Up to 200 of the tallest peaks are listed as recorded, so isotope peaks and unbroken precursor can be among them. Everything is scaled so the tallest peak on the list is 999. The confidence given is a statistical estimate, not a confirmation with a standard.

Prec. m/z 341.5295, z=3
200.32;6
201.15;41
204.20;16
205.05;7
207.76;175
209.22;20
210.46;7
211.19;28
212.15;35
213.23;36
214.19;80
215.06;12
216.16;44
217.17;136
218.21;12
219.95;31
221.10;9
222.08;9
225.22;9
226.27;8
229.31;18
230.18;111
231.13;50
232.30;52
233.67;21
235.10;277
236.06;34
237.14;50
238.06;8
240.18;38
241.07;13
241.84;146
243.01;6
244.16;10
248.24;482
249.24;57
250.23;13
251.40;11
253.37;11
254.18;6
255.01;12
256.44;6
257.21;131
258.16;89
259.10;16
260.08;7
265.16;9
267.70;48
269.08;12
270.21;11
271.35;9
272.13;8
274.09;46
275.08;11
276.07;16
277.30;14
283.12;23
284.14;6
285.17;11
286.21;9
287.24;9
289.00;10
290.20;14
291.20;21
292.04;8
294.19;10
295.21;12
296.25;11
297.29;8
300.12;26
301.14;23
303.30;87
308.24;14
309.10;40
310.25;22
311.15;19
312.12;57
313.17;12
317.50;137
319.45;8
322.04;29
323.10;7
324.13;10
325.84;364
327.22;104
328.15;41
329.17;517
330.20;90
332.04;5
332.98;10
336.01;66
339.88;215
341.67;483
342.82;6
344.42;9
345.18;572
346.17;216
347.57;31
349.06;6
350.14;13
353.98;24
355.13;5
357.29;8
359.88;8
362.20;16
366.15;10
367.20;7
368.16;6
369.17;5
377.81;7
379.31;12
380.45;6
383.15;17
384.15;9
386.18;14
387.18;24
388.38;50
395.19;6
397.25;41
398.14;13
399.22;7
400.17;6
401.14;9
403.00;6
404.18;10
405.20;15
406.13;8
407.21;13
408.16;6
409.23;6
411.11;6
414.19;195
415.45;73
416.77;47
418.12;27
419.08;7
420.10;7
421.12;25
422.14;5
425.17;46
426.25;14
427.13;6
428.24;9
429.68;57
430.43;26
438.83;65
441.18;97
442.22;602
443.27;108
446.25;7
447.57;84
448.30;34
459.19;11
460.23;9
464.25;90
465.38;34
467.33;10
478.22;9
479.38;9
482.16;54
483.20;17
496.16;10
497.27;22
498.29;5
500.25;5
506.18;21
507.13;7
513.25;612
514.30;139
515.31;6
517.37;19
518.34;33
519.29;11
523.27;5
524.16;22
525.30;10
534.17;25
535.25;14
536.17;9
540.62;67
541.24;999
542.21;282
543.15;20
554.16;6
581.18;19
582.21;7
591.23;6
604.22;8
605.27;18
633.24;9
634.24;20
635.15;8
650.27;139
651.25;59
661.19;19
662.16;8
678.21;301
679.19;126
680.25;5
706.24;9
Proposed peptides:
- GRDIVHPTK, very strong, 99%
Calculated mass: 1021.5669 Da
Mass error: -0.2 ppm
Intensity explained: 41%
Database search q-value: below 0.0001
Species: Bacillus subtilis
Precursor neutral mass: 1021.567 Da
Residues whose order the peaks leave open: G1-R2, T8-K9
Peak annotations: 248.24 is y2+ | 345.18 is y3+ | 482.16 is y4+ | 241.84 is y4++ | 291.20 is y5++ | 214.19 is b2+ | 329.17 is b3+ | 442.22 is b4+ | 541.24 is b5+ | 678.21 is b6+ | 327.22 is y3-H2O+ | 464.25 is y4-H2O+ | 312.12 is b3-NH3+ | 443.27 is b4+ iso1 | 465.38 is y4-H2O+ iso1 | 483.20 is y4+ iso1 | 542.21 is b5+ iso1 | 679.19 is b6+ iso1

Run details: The sample originates from Bacillus subtilis subsp. subtilis NCIB 3610 = ATCC 6051 = DSM 10. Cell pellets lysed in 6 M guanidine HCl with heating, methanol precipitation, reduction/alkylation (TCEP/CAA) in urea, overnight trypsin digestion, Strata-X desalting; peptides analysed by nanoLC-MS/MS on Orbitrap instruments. Sample details: strain: NCIB 3610; material: pellicle biofilm cells; time: 32 h. Digested with trypsin. Ion dissociation was performed by HCD. The fragment scans are low resolution (about ±0.5 m/z).